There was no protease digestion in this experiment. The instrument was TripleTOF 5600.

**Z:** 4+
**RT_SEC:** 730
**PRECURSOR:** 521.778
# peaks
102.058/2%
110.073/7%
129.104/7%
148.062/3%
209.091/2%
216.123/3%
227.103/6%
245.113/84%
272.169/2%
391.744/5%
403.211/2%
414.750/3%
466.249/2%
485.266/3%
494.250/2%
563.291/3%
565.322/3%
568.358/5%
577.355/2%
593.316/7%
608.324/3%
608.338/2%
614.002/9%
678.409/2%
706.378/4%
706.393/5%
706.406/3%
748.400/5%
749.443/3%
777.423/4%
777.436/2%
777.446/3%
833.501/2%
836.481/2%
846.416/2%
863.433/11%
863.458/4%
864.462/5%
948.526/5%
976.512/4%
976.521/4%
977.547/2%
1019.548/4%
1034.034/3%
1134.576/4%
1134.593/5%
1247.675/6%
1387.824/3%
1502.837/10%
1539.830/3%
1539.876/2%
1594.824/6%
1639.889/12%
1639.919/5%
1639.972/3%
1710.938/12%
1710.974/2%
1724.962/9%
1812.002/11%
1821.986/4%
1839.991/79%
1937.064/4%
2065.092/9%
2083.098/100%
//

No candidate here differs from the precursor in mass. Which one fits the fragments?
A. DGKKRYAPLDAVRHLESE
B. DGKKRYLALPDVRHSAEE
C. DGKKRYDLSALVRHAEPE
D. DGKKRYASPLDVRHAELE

The answer is C.

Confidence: 0.99
Fragment annotation: 148.06: y1, 245.11: y2, 748.40: b6, 863.43: b7, 976.52: b8, 1134.59: b10, 1247.68: b11, 1502.84: b13, 1639.89: b14, 1710.94: b15, 1839.99: b16, 614.00: b16 3+, 1937.06: b17, 227.10: y2-H2O, 846.42: b7-NH3, 1821.99: b16-H2O, 948.53: a8, 494.25: int RHAE, 563.29: int KRYD, 110.07: imm H